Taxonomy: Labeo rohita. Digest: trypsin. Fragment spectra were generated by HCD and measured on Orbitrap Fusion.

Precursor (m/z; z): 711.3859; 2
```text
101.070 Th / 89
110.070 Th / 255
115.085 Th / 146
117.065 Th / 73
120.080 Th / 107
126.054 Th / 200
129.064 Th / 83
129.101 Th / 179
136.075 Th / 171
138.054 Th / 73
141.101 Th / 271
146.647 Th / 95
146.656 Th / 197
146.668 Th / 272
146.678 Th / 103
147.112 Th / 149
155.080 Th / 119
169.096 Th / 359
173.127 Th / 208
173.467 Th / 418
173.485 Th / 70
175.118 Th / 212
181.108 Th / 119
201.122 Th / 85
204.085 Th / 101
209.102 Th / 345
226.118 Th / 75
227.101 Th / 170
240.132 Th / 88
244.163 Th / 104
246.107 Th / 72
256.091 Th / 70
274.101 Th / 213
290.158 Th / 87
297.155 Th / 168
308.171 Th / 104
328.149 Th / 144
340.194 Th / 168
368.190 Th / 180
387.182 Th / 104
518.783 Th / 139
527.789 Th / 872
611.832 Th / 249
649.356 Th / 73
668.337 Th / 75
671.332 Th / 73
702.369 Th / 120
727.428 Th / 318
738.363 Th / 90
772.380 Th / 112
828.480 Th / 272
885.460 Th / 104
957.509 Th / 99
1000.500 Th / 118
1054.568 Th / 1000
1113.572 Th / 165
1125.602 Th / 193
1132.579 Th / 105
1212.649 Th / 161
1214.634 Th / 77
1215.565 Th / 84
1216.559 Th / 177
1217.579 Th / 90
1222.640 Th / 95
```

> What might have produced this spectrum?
{"AGAPAPETPAIEAVK": 0.99}

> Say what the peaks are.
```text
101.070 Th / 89 a2
110.070 Th / 255 ?
115.085 Th / 146 ?
117.065 Th / 73 ?
120.080 Th / 107 ?
126.054 Th / 200 ?
129.064 Th / 83 b2
129.101 Th / 179 y1-H2O
136.075 Th / 171 ?
138.054 Th / 73 ?
141.101 Th / 271 ?
146.647 Th / 95 ?
146.656 Th / 197 ?
146.668 Th / 272 ?
146.678 Th / 103 ?
147.112 Th / 149 y1
155.080 Th / 119 ?
169.096 Th / 359 ?
173.127 Th / 208 ?
173.467 Th / 418 ?
173.485 Th / 70 ?
175.118 Th / 212 ?
181.108 Th / 119 ?
201.122 Th / 85 ?
204.085 Th / 101 ?
209.102 Th / 345 ?
226.118 Th / 75 int GAP
227.101 Th / 170 ?
240.132 Th / 88 int APA
244.163 Th / 104 ?
246.107 Th / 72 ?
256.091 Th / 70 ?
274.101 Th / 213 ?
290.158 Th / 87 ?
297.155 Th / 168 b4
308.171 Th / 104 ?
328.149 Th / 144 int PET
340.194 Th / 168 a5
368.190 Th / 180 b5
387.182 Th / 104 ?
518.783 Th / 139 y10-H2O^2+
527.789 Th / 872 y10^2+
611.832 Th / 249 y12^2+
649.356 Th / 73 ?
668.337 Th / 75 ?
671.332 Th / 73 ?
702.369 Th / 120 p-H2O^2+
727.428 Th / 318 y7
738.363 Th / 90 ?
772.380 Th / 112 ?
828.480 Th / 272 y8
885.460 Th / 104 ?
957.509 Th / 99 y9
1000.500 Th / 118 ?
1054.568 Th / 1000 y10
1113.572 Th / 165 ?
1125.602 Th / 193 y11
1132.579 Th / 105 ?
1212.649 Th / 161 ?
1214.634 Th / 77 ?
1215.565 Th / 84 ?
1216.559 Th / 177 ?
1217.579 Th / 90 ?
1222.640 Th / 95 y12
```

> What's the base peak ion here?
It is y10 at m/z 1054.568: the last 10 residues (PETPAIEAVK), charge 1+.

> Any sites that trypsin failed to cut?
It has none.